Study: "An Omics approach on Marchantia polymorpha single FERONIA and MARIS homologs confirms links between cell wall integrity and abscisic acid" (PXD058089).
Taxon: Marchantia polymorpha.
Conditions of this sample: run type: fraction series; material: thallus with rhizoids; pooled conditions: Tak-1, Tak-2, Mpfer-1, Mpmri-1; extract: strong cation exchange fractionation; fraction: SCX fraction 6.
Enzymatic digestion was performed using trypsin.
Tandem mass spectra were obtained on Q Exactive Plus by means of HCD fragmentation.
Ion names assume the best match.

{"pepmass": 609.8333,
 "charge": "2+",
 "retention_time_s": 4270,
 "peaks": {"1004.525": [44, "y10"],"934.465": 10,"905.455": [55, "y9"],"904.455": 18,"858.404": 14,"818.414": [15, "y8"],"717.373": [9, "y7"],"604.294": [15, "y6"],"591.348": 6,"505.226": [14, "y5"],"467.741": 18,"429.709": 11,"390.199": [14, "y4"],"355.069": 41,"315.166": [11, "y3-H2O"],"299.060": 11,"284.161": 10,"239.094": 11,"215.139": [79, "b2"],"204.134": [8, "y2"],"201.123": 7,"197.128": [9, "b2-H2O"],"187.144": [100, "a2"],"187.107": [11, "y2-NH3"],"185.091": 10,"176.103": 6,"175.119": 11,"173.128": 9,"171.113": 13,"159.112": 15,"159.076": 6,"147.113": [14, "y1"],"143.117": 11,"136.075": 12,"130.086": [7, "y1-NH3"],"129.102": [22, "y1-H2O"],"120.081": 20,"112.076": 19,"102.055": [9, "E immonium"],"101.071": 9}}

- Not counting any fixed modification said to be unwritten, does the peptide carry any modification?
  The answer is no.

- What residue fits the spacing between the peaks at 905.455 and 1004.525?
  gap=99.070; residue=valine (V); residue mass=99.068

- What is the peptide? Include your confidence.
  TLVSTLVDGEGK - very high, 99%

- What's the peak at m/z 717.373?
  The ion observed at m/z 717.373 is y7. It represents the last 7 residues (LVDGEGK), charge 1+.